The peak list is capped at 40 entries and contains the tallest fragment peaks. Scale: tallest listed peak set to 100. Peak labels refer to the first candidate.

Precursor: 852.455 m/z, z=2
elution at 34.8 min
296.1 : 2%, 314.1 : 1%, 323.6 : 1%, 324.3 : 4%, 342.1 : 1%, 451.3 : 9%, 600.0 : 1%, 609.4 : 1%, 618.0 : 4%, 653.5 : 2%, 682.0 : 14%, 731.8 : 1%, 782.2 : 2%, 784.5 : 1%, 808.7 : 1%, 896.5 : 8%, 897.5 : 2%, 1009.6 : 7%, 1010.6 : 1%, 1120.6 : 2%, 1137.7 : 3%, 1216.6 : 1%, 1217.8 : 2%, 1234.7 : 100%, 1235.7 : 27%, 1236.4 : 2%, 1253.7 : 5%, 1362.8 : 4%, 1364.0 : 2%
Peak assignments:
  451.3 y3
  653.5 y5
  896.5 y7
  1009.6 y8
  1137.7 y9
  1234.7 y10
  618.0 y10^2
  1362.8 y11
  682.0 y11^2
  1253.7 b11
  1216.6 y10-H2O
  1217.8 y10-NH3
  324.3 b3-H2O
  897.5 y7 isotope
  1010.6 y8 isotope
Top hit: (fo)-LTVKPQINESDYIR
Match confidence: 85%
Other possibilities: another sequence or form 15%
Chemical formula: C75H122N20O25; Monoisotopic mass: 1702.8890 Da; Explained intensity: 79%; Cleavages seen: 7 of 13; Measured neutral mass: 1702.895 Da

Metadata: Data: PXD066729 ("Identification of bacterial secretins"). Conditions of this sample: organism: Myxococcus xanthus; strain: DK1622; material: cell envelope. Protein cleavage by trypsin. Which instrument and fragmentation? LTQ Orbitrap Elite and CID. Fragment tolerance: 0.5 m/z.